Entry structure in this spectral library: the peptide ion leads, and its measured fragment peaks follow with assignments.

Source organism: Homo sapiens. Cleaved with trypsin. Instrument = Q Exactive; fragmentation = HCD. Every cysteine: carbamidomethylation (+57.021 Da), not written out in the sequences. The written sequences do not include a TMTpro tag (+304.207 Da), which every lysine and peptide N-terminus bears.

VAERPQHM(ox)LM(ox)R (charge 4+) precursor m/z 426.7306
100.087	40
102.055	45 imm E
110.072	999 imm H
112.087	80 imm R-NH3
115.087	78
120.069	58
151.096	43
158.093	54 y1-NH3
169.134	59
175.119	208 y1
188.648	93
207.643	52
226.119	43 int. PQ
241.130	68
258.156	154 y2-CH4SO
296.172	40
305.214	209 tag ion
357.188	49 int. AER
359.876	69
365.551	138
371.240	224 y3-CH4SO
376.288	67 a1
380.735	110 b4^2
404.283	184 b1
435.239	40 y3
437.776	47
454.277	378
475.320	60 b2
479.294	295
493.291	421 b6^2
518.276	98 y4-CH4SO
547.824	172
554.305	39
561.821	139 b7^2
586.818	236
591.336	39
636.351	48
691.365	49
803.461	52
816.449	60
How sure: 0.99

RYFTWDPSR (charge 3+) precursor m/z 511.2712
112.087	90 imm R-NH3
113.071	25
115.087	49
116.071	54
120.081	183 imm F
136.076	102 imm Y
143.118	47
157.098	38 int. PS-CO
158.093	83 y1-NH3
159.092	149 imm W
175.119	442 y1
185.092	56 int. PS
202.119	40
231.162	48 b1^2
245.125	82 y2-NH3
262.151	35 y2
305.214	29 tag ion
311.183	49
341.194	134 y3-H2O
342.178	138 y3-NH3
359.204	999 y3
444.289	93
451.321	31
474.233	26 y4
515.793	25
551.312	34
579.357	34
587.305	125 b6^2
607.353	101 b2-NH3
660.311	27 y5
754.422	35 b3-NH3
761.358	48 y6
941.482	27
947.502	26
1012.465	44
1013.466	94
1016.476	37
1017.480	61
1018.485	86
1071.487	35 y8
How sure: 0.99

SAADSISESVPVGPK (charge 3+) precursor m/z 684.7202
102.055	82 imm E
169.133	591 int. VP-CO
181.061	70
189.087	60 int. SE-CO
197.128	188 int. VP
199.071	134 int. SE-H2O
217.082	81 int. SE
230.170	71
254.150	87 int. PVG
268.092	61
270.144	62
274.690	120 y2^2
286.103	420
305.214	95 tag ion
359.687	85
368.693	80
392.246	121 b1
401.261	86 y5^2
402.233	71
451.320	293 y1
459.746	82
463.283	187 b2
468.751	93
534.320	248 b3
548.372	454 y2
605.394	989 y3
649.347	679 b4
704.462	172 y4
708.383	62 a5
718.368	476 b5-H2O
736.379	999 b5
801.515	570 y5
821.468	119 a6
831.452	116 b6-H2O
849.463	345 b6
918.484	96 b7-H2O
936.495	89 b7
1065.537	68 b8
1134.559	224 b9-H2O
1152.571	61 b9
How sure: 0.99

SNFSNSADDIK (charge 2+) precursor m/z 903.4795
173.150	106
179.170	97
230.170	626
232.176	165
233.180	342
305.214	501 tag ion
364.251	149 a1
388.287	152
392.246	475 b1
451.320	999 y1
478.294	132 a2
488.279	79 b2-H2O
506.289	534 b2
564.404	991 y2
625.362	438 a3
653.357	381 b3
679.430	450 y3
712.394	111 a4
740.388	295 b4
794.457	235 y4
826.442	75 a5
854.432	305 b5
865.494	163 y5
913.465	76 a6
941.464	221 b6
952.525	220 y6
1012.502	138 b7
1066.568	123 y7
1127.528	302 b8
1153.602	151 y8
1225.530	136 b9-NH3
1242.555	727 b9
1355.644	133 b10
1627.806	74
1628.808	82
1633.812	96
1644.823	157
1645.818	221
1649.836	136
1650.836	220
How sure: 0.99